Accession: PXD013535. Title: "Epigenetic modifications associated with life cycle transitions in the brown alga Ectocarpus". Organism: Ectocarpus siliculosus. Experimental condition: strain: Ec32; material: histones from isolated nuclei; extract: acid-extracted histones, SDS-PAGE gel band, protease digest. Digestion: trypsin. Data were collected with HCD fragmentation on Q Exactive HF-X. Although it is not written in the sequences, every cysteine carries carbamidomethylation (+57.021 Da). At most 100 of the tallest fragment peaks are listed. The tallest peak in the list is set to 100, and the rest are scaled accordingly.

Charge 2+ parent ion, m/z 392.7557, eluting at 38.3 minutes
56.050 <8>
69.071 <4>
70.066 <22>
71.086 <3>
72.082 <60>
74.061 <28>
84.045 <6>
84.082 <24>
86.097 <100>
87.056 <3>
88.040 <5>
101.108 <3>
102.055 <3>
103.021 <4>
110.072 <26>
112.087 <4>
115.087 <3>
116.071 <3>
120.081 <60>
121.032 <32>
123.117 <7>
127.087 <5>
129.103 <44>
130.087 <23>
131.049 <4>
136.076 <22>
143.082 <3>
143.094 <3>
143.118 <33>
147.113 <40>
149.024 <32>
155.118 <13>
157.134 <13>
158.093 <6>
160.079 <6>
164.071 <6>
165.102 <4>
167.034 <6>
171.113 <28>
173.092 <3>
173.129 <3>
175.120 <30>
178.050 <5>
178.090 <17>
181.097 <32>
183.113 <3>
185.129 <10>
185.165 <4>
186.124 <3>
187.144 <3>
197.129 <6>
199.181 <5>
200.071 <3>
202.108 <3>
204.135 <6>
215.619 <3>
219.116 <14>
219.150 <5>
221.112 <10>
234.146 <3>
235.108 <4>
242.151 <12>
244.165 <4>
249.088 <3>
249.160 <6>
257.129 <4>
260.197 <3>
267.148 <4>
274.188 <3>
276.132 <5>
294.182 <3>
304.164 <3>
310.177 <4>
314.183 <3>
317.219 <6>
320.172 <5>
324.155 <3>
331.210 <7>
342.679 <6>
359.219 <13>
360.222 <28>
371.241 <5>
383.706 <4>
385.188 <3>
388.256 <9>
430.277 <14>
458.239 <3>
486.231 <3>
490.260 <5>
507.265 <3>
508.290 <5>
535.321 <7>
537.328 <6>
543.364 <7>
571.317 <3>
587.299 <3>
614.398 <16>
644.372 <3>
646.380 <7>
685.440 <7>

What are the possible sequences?
1) VAALVGVR | 99%

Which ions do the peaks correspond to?
175.120 -> y1 | 274.188 -> y2 | 331.210 -> y3 | 430.277 -> y4 | 543.364 -> y5 | 614.398 -> y6 | 685.440 -> y7 | 171.113 -> b2 | 242.151 -> b3 | 158.093 -> y1-NH3 | 314.183 -> y3-NH3 | 143.118 -> a2 | 72.082 -> immonium V | 86.097 -> immonium L/I | 112.087 -> immonium R-NH3

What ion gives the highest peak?
The peak at m/z 86.097 is assigned to immonium L/I, which represents the immonium ion of leucine or isoleucine.